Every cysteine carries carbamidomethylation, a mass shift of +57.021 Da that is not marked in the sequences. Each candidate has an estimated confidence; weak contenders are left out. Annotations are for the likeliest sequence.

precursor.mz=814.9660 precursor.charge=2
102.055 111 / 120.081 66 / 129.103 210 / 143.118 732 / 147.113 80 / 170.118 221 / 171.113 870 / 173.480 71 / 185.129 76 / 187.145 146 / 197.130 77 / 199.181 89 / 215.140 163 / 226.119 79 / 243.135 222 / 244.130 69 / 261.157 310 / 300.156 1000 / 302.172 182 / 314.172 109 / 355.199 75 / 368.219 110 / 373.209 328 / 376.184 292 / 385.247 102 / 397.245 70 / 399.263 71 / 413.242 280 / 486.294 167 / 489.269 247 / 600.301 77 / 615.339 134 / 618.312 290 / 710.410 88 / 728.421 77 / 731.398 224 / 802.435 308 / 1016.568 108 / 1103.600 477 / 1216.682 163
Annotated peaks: 147.113 y1, 261.157 y2, 376.184 y3, 489.269 y4, 618.312 y5, 731.398 y6, 802.435 y7, 1016.568 y8, 1103.600 y9, 1216.682 y10, 171.113 b2, 300.156 b3, 413.242 b4, 129.103 y1-H2O, 244.130 y2-NH3, 600.301 y5-H2O, 143.118 a2, 385.247 a4, 185.129 int AI, 215.140 int LE-CO, 243.135 int LE, 302.172 int SK[hydroxyisobutyryl], 314.172 int AIE, 355.199 int SK[hydroxyisobutyryl]A-H2O, 373.209 int SK[hydroxyisobutyryl]A, 399.263 int K[hydroxyisobutyryl]AI, 486.294 int ISK[hydroxyisobutyryl]A, 102.055 imm. E
Likeliest peptide: GLELISK[hydroxyisobutyryl]AIEIDNK 90%
Monoisotopic mass: 1627.9033 Da; Precursor mass error: +8.7 ppm; Intensity explained: 86%; Bond coverage: 12 of 13; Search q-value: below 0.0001; Residues whose order the peaks leave open: G1-L2

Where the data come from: This one is from Mus musculus. Peptides were produced with trypsin as the protease. These are HCD spectra acquired on Q Exactive Plus.